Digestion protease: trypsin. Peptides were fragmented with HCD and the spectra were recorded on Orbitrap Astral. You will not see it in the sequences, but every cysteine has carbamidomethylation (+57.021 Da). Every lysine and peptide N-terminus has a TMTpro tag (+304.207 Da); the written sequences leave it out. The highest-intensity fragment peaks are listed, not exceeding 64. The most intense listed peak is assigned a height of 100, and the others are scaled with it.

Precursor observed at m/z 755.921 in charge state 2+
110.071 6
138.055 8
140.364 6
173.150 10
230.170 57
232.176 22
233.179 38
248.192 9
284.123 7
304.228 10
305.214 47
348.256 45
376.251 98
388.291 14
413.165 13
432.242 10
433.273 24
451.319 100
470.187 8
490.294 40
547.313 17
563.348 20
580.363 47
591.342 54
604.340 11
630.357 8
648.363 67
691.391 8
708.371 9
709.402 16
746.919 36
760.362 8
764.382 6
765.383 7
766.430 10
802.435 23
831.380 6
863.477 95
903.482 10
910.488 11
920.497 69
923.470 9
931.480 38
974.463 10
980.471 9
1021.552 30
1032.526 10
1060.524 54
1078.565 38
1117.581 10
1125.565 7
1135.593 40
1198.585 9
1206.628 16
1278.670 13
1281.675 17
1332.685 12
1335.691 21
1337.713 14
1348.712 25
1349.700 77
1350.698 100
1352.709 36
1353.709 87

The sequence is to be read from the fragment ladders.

Precursor: m/z 755.921; charge: 2+; neutral mass: 1509.827 Da.

The y series is read from the C-terminus and starts from water plus a proton (19.018):
y1 451.319: +432.301 = K(+304.21)
y2 580.363: +129.044 = E
y3 709.402: +129.039 = E
y4 766.430: +57.028 = G
y5 863.477: +97.047 = P
y6 920.497: +57.020 = G
y7 1021.552: +101.055 = T
y8 1078.565: +57.013 = G
y9 1135.593: +57.028 = G
Going from the last y ion to the whole peptide (MH+): 375.24 = A with the terminal +304.21

b series read N-terminus first; origin at a proton (1.007):
b1 376.251: +375.244 = A with the terminal +304.21
b2 433.273: +57.022 = G
b3 490.294: +57.021 = G
b4 591.342: +101.048 = T
b5 648.363: +57.021 = G
b7 802.435: +154.072 = a gap that could be G + P
b8 931.480: +129.045 = E
b9 1060.524: +129.044 = E
Step from the last b ion to MH+ less water: 432.30 = K(+304.21)

The assignment is AGGTGPGEEK, and calculation gives its mass as 1509.828 Da.

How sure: 0.99
Peak annotations: 284.123 int. PGE, 305.214 whole tag, 348.256 a_1+, 376.251 b_1+, 413.165 int. PGEE, 432.242 y_5++, 433.273 b_2+, 451.319 y_1+, 490.294 b_3+, 563.348 a_4+, 580.363 y_2+, 591.342 b_4+, 630.357 b_5-H2O+, 648.363 b_5+, 691.391 y_3-H2O+, 709.402 y_3+, 746.919 precursor-H2O++, 766.430 y_4+, 802.435 b_7+, 863.477 y_5+, 903.482 y_6-NH3+, 920.497 y_6+, 931.480 b_8+, 1021.552 y_7+, 1032.526 a_9+, 1060.524 b_9+, 1078.565 y_8+, 1117.581 y_9-H2O+, 1135.593 y_9+